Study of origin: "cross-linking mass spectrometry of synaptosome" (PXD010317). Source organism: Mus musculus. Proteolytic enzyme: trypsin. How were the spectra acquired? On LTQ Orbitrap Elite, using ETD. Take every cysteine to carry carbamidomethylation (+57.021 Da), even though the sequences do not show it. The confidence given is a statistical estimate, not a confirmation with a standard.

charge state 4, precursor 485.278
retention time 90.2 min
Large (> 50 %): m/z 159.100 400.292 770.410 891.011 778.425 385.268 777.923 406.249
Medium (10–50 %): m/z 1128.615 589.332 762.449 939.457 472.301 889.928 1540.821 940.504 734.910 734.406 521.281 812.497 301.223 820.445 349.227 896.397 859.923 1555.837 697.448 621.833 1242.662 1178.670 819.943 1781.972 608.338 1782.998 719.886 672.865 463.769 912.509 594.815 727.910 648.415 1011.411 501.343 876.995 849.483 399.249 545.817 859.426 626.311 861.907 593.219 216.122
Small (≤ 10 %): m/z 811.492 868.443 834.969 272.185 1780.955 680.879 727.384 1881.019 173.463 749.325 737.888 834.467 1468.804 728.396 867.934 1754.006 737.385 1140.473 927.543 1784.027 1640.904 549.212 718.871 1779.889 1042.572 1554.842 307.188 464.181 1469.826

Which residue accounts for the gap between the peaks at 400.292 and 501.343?
gap=101.051; residue=threonine (T); residue mass=101.048

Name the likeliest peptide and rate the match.
VALVTFNSAAHNKPSLIR
Confidence: 99%
Alternatives: none found

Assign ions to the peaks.
z1 = 159.10 | c4 = 400.29 | z14(2+) = 770.41 | c17(2+) = 891.01 | c15(2+) isotope = 778.43 | z3 = 385.27 | c15(2+) = 777.92 | z7(2+) = 406.25 | c11 = 1128.62 | z11(2+) = 589.33 | c7 = 762.45 | z4 = 472.30 | z14+H = 1540.82 | c14(2+) isotope = 734.91 | c14(2+) = 734.41 | z7+H = 812.50 | c3 = 301.22 | z15(2+) isotope = 820.45 | z6(2+) = 349.23 | y14 = 1555.84 | z6 = 697.45 | c12(2+) = 621.83 | c12 = 1242.66 | z11+H = 1178.67 | z15(2+) = 819.94 | z17(3+) = 608.34 | z13(2+) = 719.89 | c5 = 501.34 | c8 = 849.48 | z10(2+) = 545.82 | z7 = 811.49 | c16(2+) isotope = 834.97 | z2 = 272.19 | c16(2+) = 834.47 | c15 = 1554.84

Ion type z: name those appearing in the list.
z1, z2, z3, z4, z6, z7, z10, z11, z13, z14, z15 and z17.

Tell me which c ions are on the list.
c3, c4, c5, c7, c8, c11, c12, c14, c15, c16 and c17.

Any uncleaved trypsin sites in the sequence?
No.

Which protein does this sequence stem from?
Cullin-associated NEDD8-dissociated protein 1 (Cand1, Q6ZQ38), residues 1025 to 1042.